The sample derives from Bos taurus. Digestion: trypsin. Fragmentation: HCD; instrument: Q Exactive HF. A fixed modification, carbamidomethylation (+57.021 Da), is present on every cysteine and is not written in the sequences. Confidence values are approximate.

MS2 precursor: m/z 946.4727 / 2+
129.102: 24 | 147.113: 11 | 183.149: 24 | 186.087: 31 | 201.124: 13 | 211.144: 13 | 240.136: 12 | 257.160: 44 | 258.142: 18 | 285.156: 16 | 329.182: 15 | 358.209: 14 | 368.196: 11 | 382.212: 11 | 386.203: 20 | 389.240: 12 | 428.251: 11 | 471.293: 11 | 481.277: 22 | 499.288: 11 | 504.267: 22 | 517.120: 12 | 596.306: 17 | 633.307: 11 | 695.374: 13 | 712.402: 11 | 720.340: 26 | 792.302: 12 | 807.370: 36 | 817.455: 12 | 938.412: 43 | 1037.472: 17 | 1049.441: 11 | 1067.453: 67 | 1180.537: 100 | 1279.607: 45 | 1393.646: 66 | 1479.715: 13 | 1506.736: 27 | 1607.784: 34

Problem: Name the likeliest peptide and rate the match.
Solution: GAGVTLNVLEMSSEDLEK - very high

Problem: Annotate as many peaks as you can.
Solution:
ion	m/z
y1	147.113
y3	389.240
y4	504.267
y5	633.307
y6	720.340
y7	807.370
y8	938.412
y9	1067.453
y10	1180.537
y11	1279.607
y12	1393.646
y13	1506.736
y14	1607.784
b3	186.087
b4	285.156
b5	386.203
b6	499.288
b8	712.402
y1-18	129.102
y2-18	258.142
y9-18	1049.441
b5-18	368.196
b6-18	481.277
b7-17	596.306
b8-17	695.374
a4	257.160
a5	358.209
a6	471.293
internal VT	201.124
internal TLN	329.182
internal VTLN	428.251

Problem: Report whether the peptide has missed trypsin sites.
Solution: There are none.

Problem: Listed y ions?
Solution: y1, y3, y4, y5, y6, y7, y8, y9, y10, y11, y12, y13 and y14.

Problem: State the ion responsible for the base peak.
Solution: For m/z 1180.537, the assignment is y10: the last 10 residues (LEMSSEDLEK), charge 1+.

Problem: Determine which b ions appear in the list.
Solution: b3, b4, b5, b6 and b8.